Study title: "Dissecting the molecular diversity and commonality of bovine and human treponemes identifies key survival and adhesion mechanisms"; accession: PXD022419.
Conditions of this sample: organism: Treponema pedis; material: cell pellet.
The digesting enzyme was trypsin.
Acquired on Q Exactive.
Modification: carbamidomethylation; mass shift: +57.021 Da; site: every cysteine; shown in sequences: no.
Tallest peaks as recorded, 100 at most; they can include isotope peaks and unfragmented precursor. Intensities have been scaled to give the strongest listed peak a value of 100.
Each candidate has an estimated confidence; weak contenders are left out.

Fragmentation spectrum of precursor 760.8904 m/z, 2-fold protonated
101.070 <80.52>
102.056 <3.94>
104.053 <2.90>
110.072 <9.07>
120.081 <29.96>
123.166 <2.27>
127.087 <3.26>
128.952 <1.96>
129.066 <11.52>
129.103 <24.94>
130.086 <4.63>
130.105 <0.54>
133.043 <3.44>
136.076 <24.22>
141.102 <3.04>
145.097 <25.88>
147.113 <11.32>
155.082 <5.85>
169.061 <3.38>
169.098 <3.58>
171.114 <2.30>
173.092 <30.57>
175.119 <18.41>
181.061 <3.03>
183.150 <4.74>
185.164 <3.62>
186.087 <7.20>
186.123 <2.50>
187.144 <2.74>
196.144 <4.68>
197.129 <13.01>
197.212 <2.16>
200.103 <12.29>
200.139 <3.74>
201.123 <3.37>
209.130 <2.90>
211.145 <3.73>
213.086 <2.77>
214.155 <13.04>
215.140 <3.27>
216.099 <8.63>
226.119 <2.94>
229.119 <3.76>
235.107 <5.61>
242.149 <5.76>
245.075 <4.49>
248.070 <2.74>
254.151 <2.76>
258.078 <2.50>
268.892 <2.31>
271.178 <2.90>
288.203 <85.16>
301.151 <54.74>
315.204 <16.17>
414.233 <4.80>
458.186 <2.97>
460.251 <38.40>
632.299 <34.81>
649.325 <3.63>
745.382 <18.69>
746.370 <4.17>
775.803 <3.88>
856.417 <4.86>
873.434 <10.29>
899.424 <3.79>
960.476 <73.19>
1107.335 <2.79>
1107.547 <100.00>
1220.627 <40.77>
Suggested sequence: TAQIFSQLGDGDLR (confidence 99%)
Formula: C65H105N19O23; Precursor error: +2.1 ppm; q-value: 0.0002; Protein match: Methyl-accepting chemotaxis protein (TPE_0137, S5ZXA3); Protein positions: 222-235; Order taken from the database: T1-A2, G9-D10, G11-D12
Fragment ions:
* 175.12 = y1 +R
* 288.20 = y2 +L
* 460.25 = y4 +GD
* 632.30 = y6 +GD
* 745.38 = y7 +L
* 873.43 = y8 +Q
* 960.48 = y9 +S
* 1107.55 = y10 +F
* 1220.63 = y11 +I
* 173.09 = b2 +TA
* 301.15 = b3 +Q
* 414.23 = b4 +I
* 271.18 = y2-17
* 856.42 = y8-17
* 155.08 = b2-18
* 145.10 = a2
* 171.11 = int. LG
* 200.10 = int. AQ
* 201.12 = int. DL-28
* 214.16 = int. QI-28
* 216.10 = int. SQ
* 229.12 = int. DL
* 235.11 = int. FS
* 242.15 = int. QI
* 101.07 = immonium Q
* 120.08 = immonium F